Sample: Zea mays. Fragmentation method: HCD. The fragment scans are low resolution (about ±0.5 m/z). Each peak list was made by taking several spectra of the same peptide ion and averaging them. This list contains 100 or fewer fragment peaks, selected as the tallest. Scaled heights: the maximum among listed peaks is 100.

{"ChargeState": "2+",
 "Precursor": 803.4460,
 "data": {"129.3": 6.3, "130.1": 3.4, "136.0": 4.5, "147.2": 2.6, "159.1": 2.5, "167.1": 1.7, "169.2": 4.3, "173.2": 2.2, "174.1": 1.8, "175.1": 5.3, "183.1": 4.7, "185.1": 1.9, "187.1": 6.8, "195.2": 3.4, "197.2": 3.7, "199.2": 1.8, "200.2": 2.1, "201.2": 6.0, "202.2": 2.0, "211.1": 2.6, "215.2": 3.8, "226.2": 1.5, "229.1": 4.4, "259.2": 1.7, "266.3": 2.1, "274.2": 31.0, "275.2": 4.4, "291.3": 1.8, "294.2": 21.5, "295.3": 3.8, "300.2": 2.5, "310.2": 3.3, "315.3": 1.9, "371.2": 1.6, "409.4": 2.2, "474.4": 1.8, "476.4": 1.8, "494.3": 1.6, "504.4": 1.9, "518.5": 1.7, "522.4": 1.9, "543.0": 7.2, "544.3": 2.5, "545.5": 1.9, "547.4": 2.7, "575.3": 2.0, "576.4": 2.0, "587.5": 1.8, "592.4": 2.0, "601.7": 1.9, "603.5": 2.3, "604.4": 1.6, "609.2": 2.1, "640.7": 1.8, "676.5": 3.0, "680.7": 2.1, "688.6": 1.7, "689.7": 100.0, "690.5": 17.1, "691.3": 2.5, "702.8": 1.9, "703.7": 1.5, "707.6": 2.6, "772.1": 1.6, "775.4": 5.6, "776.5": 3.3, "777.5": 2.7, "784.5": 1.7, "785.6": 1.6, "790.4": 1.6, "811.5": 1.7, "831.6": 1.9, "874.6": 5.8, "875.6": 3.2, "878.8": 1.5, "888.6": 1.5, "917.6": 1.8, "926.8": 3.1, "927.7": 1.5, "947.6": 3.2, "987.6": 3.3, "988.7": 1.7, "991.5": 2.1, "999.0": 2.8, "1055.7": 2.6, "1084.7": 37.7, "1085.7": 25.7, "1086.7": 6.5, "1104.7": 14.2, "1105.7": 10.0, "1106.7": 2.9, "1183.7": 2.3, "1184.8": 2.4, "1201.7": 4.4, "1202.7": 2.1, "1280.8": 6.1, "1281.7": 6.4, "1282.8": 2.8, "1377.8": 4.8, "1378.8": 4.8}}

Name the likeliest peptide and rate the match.
* VEPPVPIVVEASDVR (secure, 99%)

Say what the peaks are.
{"175.1": "y1", "274.2": "y2", "547.4": "y5", "676.5": "y6", "775.4": "y7", "874.6": "y8", "987.6": "y9", "1084.7": "y10", "543.0": "y10^2", "1183.7": "y11", "1280.8": "y12", "1377.8": "y13", "689.7": "y13^2", "229.1": "b2", "211.1": "b2-H2O", "201.2": "a2", "776.5": "y7 isotope", "875.6": "y8 isotope", "988.7": "y9 isotope", "1085.7": "y10 isotope", "1378.8": "y13 isotope"}

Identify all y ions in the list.
y1, y2, y5, y6, y7, y8, y9, y10, y11, y12 and y13.

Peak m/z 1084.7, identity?
m/z 1084.7 is y10: the last 10 residues (PIVVEASDVR), charge 1+.

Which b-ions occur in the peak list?
b2.